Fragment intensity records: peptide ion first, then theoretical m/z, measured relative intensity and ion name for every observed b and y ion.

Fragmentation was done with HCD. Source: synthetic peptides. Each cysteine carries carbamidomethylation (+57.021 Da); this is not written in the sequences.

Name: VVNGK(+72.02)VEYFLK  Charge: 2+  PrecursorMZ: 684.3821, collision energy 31
• 1169.620 = 1.000 [y9]
• 199.144 = 0.940 [b2]
• 798.436 = 0.689 [b7]
• 798.440 = 0.689 [y6]
• 699.371 = 0.515 [y5]
• 1055.577 = 0.460 [y8]
• 570.325 = 0.442 [b5]
• 570.329 = 0.442 [y4]
• 147.113 = 0.367 [y1]
• 260.197 = 0.281 [y2]
• 407.265 = 0.237 [y3]
• 313.187 = 0.212 [b3]
• 998.556 = 0.201 [y7]
• 1268.688 = 0.083 [y10]
• 370.208 = 0.072 [b4]
• 585.314 = 0.067 [y9 2+]
• 499.781 = 0.066 [y7 2+]
• 528.292 = 0.029 [y8 2+]
• 634.848 = 0.025 [y10 2+]
• 1108.567 = 0.023 [b9]
• 961.499 = 0.012 [b8]
• 554.787 = 0.012 [b9 2+]
• 1221.651 = 0.005 [b10]
• 669.393 = 0.003 [b6]

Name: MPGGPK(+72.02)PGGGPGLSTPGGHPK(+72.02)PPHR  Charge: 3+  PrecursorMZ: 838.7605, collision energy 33
• 937.985 = 1.000 [y19 2+]
• 803.452 = 0.983 [y6]
• 1151.607 = 0.617 [y10]
• 506.283 = 0.462 [y4]
• 576.307 = 0.380 [y10 2+]
• 640.312 = 0.267 [b6]
• 175.119 = 0.215 [y1]
• 1339.687 = 0.199 [y12]
• 1143.591 = 0.131 [y23 2+]
• 803.926 = 0.120 [y15 2+]
• 1252.655 = 0.104 [y11]
• 1062.504 = 0.103 [b12]
• 1054.554 = 0.102 [y9]
• 402.230 = 0.075 [y6 2+]
• 889.458 = 0.074 [y18 2+]
• 908.429 = 0.074 [b10]
• 860.948 = 0.072 [y17 2+]
• 1363.667 = 0.071 [b15]
• 1175.588 = 0.070 [b13]
• 470.759 = 0.062 [y7 2+]
• 832.437 = 0.062 [y16 2+]
• 343.143 = 0.053 [b4]
• 409.231 = 0.051 [y3]
• 856.415 = 0.046 [b19 2+]
• 794.387 = 0.044 [b8]
• 1086.569 = 0.039 [y21 2+]
• 503.245 = 0.038 [b11 2+]

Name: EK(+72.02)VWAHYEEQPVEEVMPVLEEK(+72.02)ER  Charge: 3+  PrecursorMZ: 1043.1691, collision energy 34
• 1071.568 = 1.000 [y8]
• 1372.617 = 0.350 [b10]
• 1202.609 = 0.333 [y9]
• 875.447 = 0.189 [y6]
• 175.119 = 0.152 [y1]
• 1244.558 = 0.122 [b9]
• 1301.677 = 0.108 [y10]
• 1559.762 = 0.095 [y12]
• 762.363 = 0.095 [y5]
• 686.812 = 0.078 [b10 2+]
• 330.166 = 0.078 [b2]
• 633.320 = 0.071 [y4]
• 1430.720 = 0.061 [y11]
• 974.515 = 0.059 [y7]
• 504.278 = 0.057 [y3]
• 986.473 = 0.056 [b7]
• 1115.516 = 0.056 [b8]
• 429.234 = 0.056 [b3]
• 823.410 = 0.054 [b6]
• 536.288 = 0.054 [y8 2+]
• 735.338 = 0.037 [b11 2+]
• 622.783 = 0.034 [b9 2+]
• 615.314 = 0.034 [b4]
• 686.351 = 0.032 [b5]
• 784.873 = 0.024 [b12 2+]
• 1755.883 = 0.023 [y14]
• 1568.738 = 0.023 [b12]
• 304.162 = 0.023 [y2]
• 601.808 = 0.023 [y9 2+]
• 1658.831 = 0.022 [y13]
• 1826.823 = 0.018 [b14]
• 308.160 = 0.014 [b4 2+]

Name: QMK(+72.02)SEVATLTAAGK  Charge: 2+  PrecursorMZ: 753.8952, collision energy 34
• 1047.568 = 1.000 [y11]
• 732.425 = 0.776 [y8]
• 447.256 = 0.708 [y5]
• 275.171 = 0.633 [y3]
• 560.340 = 0.533 [y6]
• 204.134 = 0.525 [y2]
• 831.493 = 0.467 [y9]
• 147.113 = 0.401 [y1]
• 460.222 = 0.387 [b3]
• 1247.684 = 0.381 [y12]
• 346.208 = 0.374 [y4]
• 661.388 = 0.346 [y7]
• 960.536 = 0.306 [y10]
• 260.106 = 0.220 [b2]

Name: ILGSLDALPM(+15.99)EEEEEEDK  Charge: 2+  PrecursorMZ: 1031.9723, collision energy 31
• 1280.484 = 1.000 [y10]
• 670.377 = 0.290 [b7]
• 1393.568 = 0.191 [y11]
• 1464.605 = 0.154 [y12]
• 227.175 = 0.117 [b2]
• 371.229 = 0.117 [b4]
• 520.225 = 0.103 [y4]
• 649.268 = 0.073 [y5]
• 147.113 = 0.063 [y1]
• 907.353 = 0.058 [y7]
• 284.197 = 0.045 [b3]
• 262.140 = 0.041 [y2]
• 783.461 = 0.034 [b8]
• 1836.769 = 0.030 [y16]
• 391.182 = 0.026 [y3]
• 1692.716 = 0.025 [y14]
• 1285.634 = 0.015 [b12]
• 1183.431 = 0.005 [y9]

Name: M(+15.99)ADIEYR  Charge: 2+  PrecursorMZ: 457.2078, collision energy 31
• 695.336 = 1.000 [y5]
• 338.182 = 0.979 [y2]
• 175.119 = 0.832 [y1]
• 467.225 = 0.652 [y3]
• 580.309 = 0.629 [y4]
• 219.080 = 0.408 [b2]
• 766.373 = 0.389 [y6]
• 334.107 = 0.279 [b3]
• 348.172 = 0.063 [y5 2+]
• 576.233 = 0.045 [b5]
• 290.658 = 0.035 [y4 2+]
• 447.191 = 0.027 [b4]

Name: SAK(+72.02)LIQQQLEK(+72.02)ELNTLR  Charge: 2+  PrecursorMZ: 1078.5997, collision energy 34
• 1443.780 = 1.000 [y11]
• 359.193 = 0.626 [b3]
• 1571.839 = 0.323 [y12]
• 175.119 = 0.265 [y1]
• 472.277 = 0.249 [b4]
• 1684.923 = 0.167 [y13]
• 1315.722 = 0.163 [y10]
• 1187.663 = 0.163 [y9]
• 1074.579 = 0.156 [y8]
• 945.536 = 0.150 [y7]
• 616.378 = 0.132 [y5]
• 745.420 = 0.118 [y6]
• 585.361 = 0.077 [b5]
• 503.294 = 0.074 [y4]
• 389.251 = 0.067 [y3]
• 1798.007 = 0.058 [y14]
• 288.203 = 0.055 [y2]

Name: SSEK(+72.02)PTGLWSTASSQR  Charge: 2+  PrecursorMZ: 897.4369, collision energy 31
• 1290.644 = 1.000 [y12]
• 922.438 = 0.307 [y8]
• 736.358 = 0.286 [y7]
• 504.230 = 0.195 [b4]
• 645.826 = 0.169 [y12 2+]
• 1092.543 = 0.134 [y10]
• 175.119 = 0.121 [y1]
• 1193.591 = 0.111 [y11]
• 649.326 = 0.084 [y6]
• 477.242 = 0.076 [y4]
• 390.210 = 0.070 [y3]
• 745.884 = 0.063 [y13 2+]
• 872.436 = 0.059 [b8]
• 175.071 = 0.056 [b2]
• 1035.522 = 0.051 [y9]
• 548.279 = 0.049 [y5]
• 1058.515 = 0.039 [b9]
• 601.283 = 0.018 [b5]
• 759.352 = 0.013 [b7]
• 1490.760 = 0.011 [y13]
• 702.330 = 0.010 [b6]
• 659.320 = 0.008 [b12 2+]
• 1619.802 = 0.005 [y14]
• 461.723 = 0.004 [y8 2+]
• 853.921 = 0.003 [y15 2+]
• 1317.632 = 0.002 [b12]

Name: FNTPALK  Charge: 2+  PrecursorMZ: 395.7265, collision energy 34
• 428.287 = 1.000 [y4]
• 260.197 = 0.505 [y2]
• 147.113 = 0.399 [y1]
• 262.119 = 0.312 [b2]
• 529.334 = 0.292 [y5]
• 643.377 = 0.260 [y6]
• 331.234 = 0.231 [y3]
• 214.647 = 0.049 [y4 2+]
• 363.166 = 0.037 [b3]
• 322.192 = 0.009 [y6 2+]

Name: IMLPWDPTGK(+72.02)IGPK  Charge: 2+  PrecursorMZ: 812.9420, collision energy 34
• 869.509 = 1.000 [y8]
• 245.132 = 0.490 [b2]
• 984.536 = 0.468 [y9]
• 1267.668 = 0.366 [y11]
• 1170.615 = 0.203 [y10]
• 634.338 = 0.163 [y11 2+]
• 301.187 = 0.141 [y3]
• 414.271 = 0.113 [y4]
• 671.409 = 0.063 [y6]
• 772.456 = 0.061 [y7]
• 244.166 = 0.054 [y2]
• 435.258 = 0.051 [y8 2+]
• 690.880 = 0.038 [y12 2+]
• 147.113 = 0.036 [y1]
• 358.216 = 0.032 [b3]
• 614.387 = 0.029 [y5]
• 1380.752 = 0.022 [y12]
• 492.772 = 0.016 [y9 2+]

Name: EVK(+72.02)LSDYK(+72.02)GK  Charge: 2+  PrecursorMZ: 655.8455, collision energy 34
• 769.373 = 1.000 [y6]
• 882.457 = 0.707 [y7]
• 404.250 = 0.280 [y3]
• 1082.573 = 0.266 [y8]
• 567.314 = 0.257 [y4]
• 682.341 = 0.186 [y5]
• 204.134 = 0.180 [y2]
• 429.234 = 0.145 [b3]
• 147.113 = 0.075 [y1]
• 229.118 = 0.073 [b2]
• 541.790 = 0.049 [y8 2+]

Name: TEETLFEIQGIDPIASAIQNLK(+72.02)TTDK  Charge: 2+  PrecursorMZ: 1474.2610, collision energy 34
• 664.351 = 1.000 [y5]
• 464.235 = 0.961 [y4]
• 891.478 = 0.848 [y7]
• 231.098 = 0.788 [b2]
• 1132.621 = 0.767 [y9]
• 1571.864 = 0.620 [y14]
• 1019.537 = 0.604 [y8]
• 1361.727 = 0.565 [y12]
• 850.383 = 0.558 [b7]
• 360.140 = 0.495 [b3]
• 1290.690 = 0.490 [y11]
• 461.188 = 0.487 [b4]
• 363.187 = 0.460 [y3]
• 147.113 = 0.316 [y1]

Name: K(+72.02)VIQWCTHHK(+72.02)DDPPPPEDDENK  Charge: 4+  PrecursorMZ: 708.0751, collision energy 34
• 846.348 = 1.000 [y7]
• 943.400 = 0.929 [y8]
• 300.192 = 0.363 [b2]
• 147.113 = 0.206 [y1]
• 413.276 = 0.138 [b3]
• 1040.453 = 0.127 [y9]
• 390.198 = 0.120 [y3]
• 472.204 = 0.112 [y8 2+]
• 749.295 = 0.097 [y6]
• 569.257 = 0.093 [y10 2+]
• 261.156 = 0.088 [y2]
• 541.334 = 0.081 [b4]
• 505.225 = 0.080 [y4]
• 620.252 = 0.067 [y5]
• 520.730 = 0.059 [y9 2+]
• 1137.506 = 0.054 [y10]
• 423.677 = 0.048 [y7 2+]
• 727.414 = 0.040 [b5]

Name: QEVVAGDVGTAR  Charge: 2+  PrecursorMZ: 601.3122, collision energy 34
• 746.379 = 1.000 [y8]
• 845.448 = 0.672 [y9]
• 675.342 = 0.613 [y7]
• 944.516 = 0.507 [y10]
• 503.294 = 0.468 [y5]
• 258.108 = 0.355 [b2]
• 357.177 = 0.238 [b3]
• 175.119 = 0.171 [y1]
• 404.225 = 0.108 [y4]
• 527.282 = 0.081 [b5]
• 618.321 = 0.078 [y6]
• 1073.559 = 0.051 [y11]
• 246.156 = 0.035 [y2]
• 456.245 = 0.024 [b4]
• 584.304 = 0.018 [b6]
• 347.204 = 0.016 [y3]